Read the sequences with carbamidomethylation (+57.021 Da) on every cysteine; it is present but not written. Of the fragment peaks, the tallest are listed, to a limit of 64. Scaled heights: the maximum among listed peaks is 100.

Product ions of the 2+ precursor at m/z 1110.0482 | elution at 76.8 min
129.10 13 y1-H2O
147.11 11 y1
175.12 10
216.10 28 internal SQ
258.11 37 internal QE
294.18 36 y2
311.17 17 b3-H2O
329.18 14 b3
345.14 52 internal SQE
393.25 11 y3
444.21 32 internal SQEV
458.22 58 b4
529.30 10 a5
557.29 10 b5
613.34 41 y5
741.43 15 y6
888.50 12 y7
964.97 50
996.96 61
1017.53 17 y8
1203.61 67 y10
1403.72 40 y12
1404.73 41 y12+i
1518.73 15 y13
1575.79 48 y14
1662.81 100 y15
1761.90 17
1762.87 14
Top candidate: ISQEVSGDSLGEEFKGYVFK (99%)
Mods: none; Chemical formula: C100H151N23O34; Calculated mass: 2218.0794 Da; Share of listed intensity explained: 83%; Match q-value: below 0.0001; Order not fixed by the main ion series: I1-Q3, S9-L10, G11-E12, G16-Y17

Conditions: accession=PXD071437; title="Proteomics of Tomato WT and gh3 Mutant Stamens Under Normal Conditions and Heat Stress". Sample species: Solanum lycopersicum. Recorded for this sample: strain: Micro-Tom; material: stamens from 10 mm floral buds. Proteolysis was carried out with trypsin. The mass spectrometer was Q Exactive.